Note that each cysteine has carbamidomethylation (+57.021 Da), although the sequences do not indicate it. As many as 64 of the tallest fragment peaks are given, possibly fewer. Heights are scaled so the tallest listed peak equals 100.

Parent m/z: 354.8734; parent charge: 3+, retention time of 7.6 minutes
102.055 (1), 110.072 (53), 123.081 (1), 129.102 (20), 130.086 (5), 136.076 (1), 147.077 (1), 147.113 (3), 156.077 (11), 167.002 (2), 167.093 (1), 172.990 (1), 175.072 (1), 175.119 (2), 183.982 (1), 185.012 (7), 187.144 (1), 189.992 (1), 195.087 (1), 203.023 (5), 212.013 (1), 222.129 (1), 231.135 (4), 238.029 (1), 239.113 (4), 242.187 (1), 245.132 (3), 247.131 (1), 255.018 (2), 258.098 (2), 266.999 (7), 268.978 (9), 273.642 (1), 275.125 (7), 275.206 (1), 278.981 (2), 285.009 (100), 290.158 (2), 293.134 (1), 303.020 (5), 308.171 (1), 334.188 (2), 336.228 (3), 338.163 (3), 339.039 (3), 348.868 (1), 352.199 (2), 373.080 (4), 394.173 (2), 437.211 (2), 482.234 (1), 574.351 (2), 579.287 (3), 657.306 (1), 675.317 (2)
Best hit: HTIHGEIKK
Reliability: 0.99
Competing matches: n/a
Modifications: none | Molecular formula: C47H79N15O13 | Error: +0.2 ppm | Intensity explained: 35% | Organism: Arabidopsis thaliana | Order not shown by the fragments: H1-T2
What each peak is:
immonium E: 102.055
immonium H: 110.072
y_1-H2O: 129.102
y_1-NH3: 130.086
y_1: 147.113
b_2: 239.113
b_4 2+: 245.132
b_5 2+: 273.642
y_2: 275.206
int. IHG: 308.171
b_3-H2O: 334.188
b_6 2+: 338.163
parent-H2O 3+: 348.868
b_3: 352.199
int. IHGE: 437.211
y_5: 574.351
b_6-H2O: 657.306
b_6: 675.317

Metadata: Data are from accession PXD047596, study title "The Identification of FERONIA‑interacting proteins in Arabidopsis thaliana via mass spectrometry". Source organism: Arabidopsis thaliana. Enzyme used for proteolysis: trypsin. Instrument and fragmentation method: Q Exactive HF-X, HCD.